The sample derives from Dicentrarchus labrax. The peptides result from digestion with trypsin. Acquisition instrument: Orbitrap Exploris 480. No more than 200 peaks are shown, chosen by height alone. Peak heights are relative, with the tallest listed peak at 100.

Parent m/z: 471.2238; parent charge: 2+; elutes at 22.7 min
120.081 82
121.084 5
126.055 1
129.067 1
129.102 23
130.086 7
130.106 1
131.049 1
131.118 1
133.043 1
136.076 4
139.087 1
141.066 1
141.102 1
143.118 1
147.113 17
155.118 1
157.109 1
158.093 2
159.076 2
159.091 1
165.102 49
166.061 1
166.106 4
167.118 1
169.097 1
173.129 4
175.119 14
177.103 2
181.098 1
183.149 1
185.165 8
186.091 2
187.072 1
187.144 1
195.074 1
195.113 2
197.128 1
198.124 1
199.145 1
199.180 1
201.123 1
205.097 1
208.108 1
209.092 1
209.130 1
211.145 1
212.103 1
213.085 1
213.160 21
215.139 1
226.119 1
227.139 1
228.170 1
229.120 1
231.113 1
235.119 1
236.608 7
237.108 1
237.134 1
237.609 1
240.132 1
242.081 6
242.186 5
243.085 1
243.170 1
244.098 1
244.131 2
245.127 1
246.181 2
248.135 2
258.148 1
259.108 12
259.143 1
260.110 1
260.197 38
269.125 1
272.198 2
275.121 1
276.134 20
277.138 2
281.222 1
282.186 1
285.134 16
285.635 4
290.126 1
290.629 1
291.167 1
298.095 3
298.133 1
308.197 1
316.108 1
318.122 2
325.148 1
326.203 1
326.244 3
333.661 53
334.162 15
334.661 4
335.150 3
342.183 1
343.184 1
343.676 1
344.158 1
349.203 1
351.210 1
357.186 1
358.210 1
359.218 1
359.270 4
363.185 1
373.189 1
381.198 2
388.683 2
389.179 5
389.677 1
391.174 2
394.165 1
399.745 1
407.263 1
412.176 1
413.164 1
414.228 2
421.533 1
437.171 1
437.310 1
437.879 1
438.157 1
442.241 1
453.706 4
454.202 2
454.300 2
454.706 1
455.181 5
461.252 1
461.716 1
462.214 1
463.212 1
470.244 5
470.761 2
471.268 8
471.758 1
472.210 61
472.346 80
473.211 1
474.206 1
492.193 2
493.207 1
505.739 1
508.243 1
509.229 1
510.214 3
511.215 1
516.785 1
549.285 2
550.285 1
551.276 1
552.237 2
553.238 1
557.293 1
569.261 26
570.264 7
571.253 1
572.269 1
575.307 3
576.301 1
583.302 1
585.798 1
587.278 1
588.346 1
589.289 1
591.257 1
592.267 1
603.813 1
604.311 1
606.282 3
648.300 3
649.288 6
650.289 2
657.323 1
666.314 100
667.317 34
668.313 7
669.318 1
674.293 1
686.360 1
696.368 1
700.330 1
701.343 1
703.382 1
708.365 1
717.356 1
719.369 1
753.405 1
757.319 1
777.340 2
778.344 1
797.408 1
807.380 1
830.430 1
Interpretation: FQPPHC(+57.02)R
Reliability: fairly high, 90%
Next best: nothing close
Mods: carbamidomethylation on C6
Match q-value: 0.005
Fragment matches:
| m/z | ion |
|---|---|
| 120.081 | immonium F |
| 121.084 | immonium F M+1 |
| 133.043 | immonium C(cam) |
| 157.109 | y1-H2O |
| 158.093 | y1-NH3 |
| 167.118 | internal PP-CO |
| 175.119 | y1 |
| 195.113 | internal PP |
| 198.124 | internal QP-CO |
| 226.119 | internal QP |
| 235.119 | internal PH |
| 259.108 | b2-NH3 |
| 260.110 | b2-NH3 M+1 |
| 276.134 | b2 |
| 277.138 | b2 M+1 |
| 285.134 | y4 2+ |
| 285.635 | y4 2+ M+1 |
| 298.095 | internal HC(+57.02) |
| 318.122 | y2-NH3 |
| 325.148 | y5-NH3 2+ |
| 333.661 | y5 2+ |
| 334.162 | y5 2+ M+1 |
| 334.661 | y5 2+ M+2 |
| 335.150 | y2 |
| 373.189 | b3 |
| 389.179 | y6-NH3 2+ |
| 454.202 | y3-H2O |
| 455.181 | y3-NH3 |
| 462.214 | precursor-H2O 2+ |
| 552.237 | y4-NH3 |
| 553.238 | y4-NH3 M+1 |
| 569.261 | y4 |
| 570.264 | y4 M+1 |
| 589.289 | b5-H2O |
| 649.288 | y5-NH3 |
| 650.289 | y5-NH3 M+1 |
| 666.314 | y5 |
| 667.317 | y5 M+1 |
| 777.340 | y6-NH3 |
| 778.344 | y6-NH3 M+1 |